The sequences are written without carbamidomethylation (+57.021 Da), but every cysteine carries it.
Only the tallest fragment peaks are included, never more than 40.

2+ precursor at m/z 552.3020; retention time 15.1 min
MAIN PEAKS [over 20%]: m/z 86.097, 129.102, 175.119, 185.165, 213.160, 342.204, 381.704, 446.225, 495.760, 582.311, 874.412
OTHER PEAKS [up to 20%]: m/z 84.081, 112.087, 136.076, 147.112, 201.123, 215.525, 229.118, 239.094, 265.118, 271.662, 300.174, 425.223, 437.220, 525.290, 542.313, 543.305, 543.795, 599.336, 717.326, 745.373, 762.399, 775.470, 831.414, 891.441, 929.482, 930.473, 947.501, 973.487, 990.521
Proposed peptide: IVEYGPGGRR
Estimated confidence: 99%
Theoretical neutral mass: 1102.5883 Da
Intensity explained: 89%
Protein: Elongation factor G (FRAAL2131, Q0RNV6)
Position in protein: 170-179
Neutral mass: 1102.589 Da
Assigned peaks: {"imm. L/I": 86.097, "imm. R-NH3": 112.087, "imm. Y": 136.076, "y1": 175.119, "a2": 185.165, "int VE-CO": 201.123, "b2": 213.160, "int VE": 229.118, "y5++": 271.662, "y6++": 300.174, "b3": 342.204, "y7++": 381.704, "y8-H2O++": 437.220, "y8++": 446.225, "y9++": 495.760, "y5-NH3": 525.290, "y5": 542.313, "prec-H2O++": 543.305, "prec-NH3++": 543.795, "y6-NH3": 582.311, "y6": 599.336, "y7-NH3": 745.373, "y7": 762.399, "y8-NH3": 874.412, "y8": 891.441, "b9": 929.482, "y9-NH3": 973.487, "y9": 990.521}

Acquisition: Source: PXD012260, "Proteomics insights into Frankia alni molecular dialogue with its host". Taxonomy: Frankia alni ACN14a. Experimental condition: strain: ACN14a. The enzyme used for digestion was trypsin. These spectra were measured on Q Exactive.